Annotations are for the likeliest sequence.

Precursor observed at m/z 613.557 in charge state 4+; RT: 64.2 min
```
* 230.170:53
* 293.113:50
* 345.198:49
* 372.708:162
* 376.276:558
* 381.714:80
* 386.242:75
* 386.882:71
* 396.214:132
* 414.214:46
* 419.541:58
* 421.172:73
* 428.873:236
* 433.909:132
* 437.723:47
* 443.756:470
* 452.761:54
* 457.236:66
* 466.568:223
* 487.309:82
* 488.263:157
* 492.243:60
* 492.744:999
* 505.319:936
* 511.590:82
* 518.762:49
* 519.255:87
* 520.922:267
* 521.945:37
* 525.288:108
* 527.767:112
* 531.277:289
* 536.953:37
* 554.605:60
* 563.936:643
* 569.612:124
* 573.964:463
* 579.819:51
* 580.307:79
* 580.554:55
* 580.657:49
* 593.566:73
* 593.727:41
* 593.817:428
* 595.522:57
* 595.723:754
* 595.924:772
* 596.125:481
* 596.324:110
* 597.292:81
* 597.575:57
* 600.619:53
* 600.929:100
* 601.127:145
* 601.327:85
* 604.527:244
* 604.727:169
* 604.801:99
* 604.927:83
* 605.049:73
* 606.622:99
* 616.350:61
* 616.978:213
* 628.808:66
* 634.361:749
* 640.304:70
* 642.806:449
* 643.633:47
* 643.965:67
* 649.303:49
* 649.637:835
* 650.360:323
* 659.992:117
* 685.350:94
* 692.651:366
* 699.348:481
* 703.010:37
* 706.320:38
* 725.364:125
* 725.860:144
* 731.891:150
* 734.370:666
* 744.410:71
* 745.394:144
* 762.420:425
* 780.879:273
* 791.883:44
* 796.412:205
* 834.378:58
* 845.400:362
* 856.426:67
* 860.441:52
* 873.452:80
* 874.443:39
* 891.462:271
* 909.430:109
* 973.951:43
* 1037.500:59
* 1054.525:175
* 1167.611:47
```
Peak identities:
376.276 → y1 +K(tmt)
505.319 → y2 +E
634.361 → y3 +E
762.420 → y4 +Q
381.714 → y4++
891.462 → y5 +E
1054.525 → y6 +Y
527.767 → y6++
1167.611 → y7 +I
734.370 → y9++ +YH
791.883 → y10++ +D
703.010 → y12+++ +K(tmt)S(ph)
345.198 → b1 +(tmt)-D
492.744 → b4++ +K(tmt)S(ph)D
642.806 → b6++ +YH
428.873 → b6+++
699.348 → b7++ +I
466.568 → b7+++
780.879 → b8++ +Y
520.922 → b8+++
845.400 → b9++ +E
563.936 → b9+++
909.430 → b10++ +Q
606.622 → b10+++
973.951 → b11++ +E
649.637 → b11+++
692.651 → b12+++ +E
487.309 → y2-H2O
616.350 → y3-H2O
744.410 → y4-H2O
745.394 → y4-NH3
372.708 → y4-H2O++
873.452 → y5-H2O
874.443 → y5-NH3
437.723 → y5-NH3++
1037.500 → y6-NH3
518.762 → y6-H2O++
519.255 → y6-NH3++
725.364 → y9-H2O++
725.860 → y9-NH3++
386.242 → b3-H3PO4++
443.756 → b4-H3PO4++
525.288 → b5-H3PO4++
593.817 → b6-H3PO4++
650.360 → b7-H3PO4++
731.891 → b8-H3PO4++
796.412 → b9-H3PO4++
860.441 → b10-H3PO4++
293.113 → internal YE
414.214 → internal YHI
421.172 → internal YEQ
230.170 → whole tag
Potential peptides:
- (tmt)-DK(tmt)S(ph)DYHIYEQEEK(tmt) | 0.99
Modified residues: a TMT 6/10/11-plex tag on the N-terminus, a TMT 6/10/11-plex tag on K2, phosphorylation on S3 and a TMT 6/10/11-plex tag on K13
Elemental formula: C97[13C]12H167N21[15N]3O37P
Calculated monoisotopic mass: 2450.1975 Da
Bonds covered: 10 of 12
Observed mass: 2450.199 Da
Residues the ladder does not order: K2-S3, Y5-H6

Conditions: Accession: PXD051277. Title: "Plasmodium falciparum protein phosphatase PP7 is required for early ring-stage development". Taxon: Plasmodium falciparum 3D7. Conditions of this sample: strain: 3D7 DiCre PP7-HA:loxP; material: schizonts (saponin-lysed parasite pellet); medium: RPMI 1640 with Albumax II in human erythrocytes; extract: SMOAC phosphopeptide enrichment, basic reversed-phase fractionation; tmt channels: vehicle (DMSO) vs rapamycin-induced PP7 disruption, 5 each; fraction: fraction 4. Protein digestion was performed with trypsin. The instrument was Orbitrap Eclipse, and the fragmentation method was CID.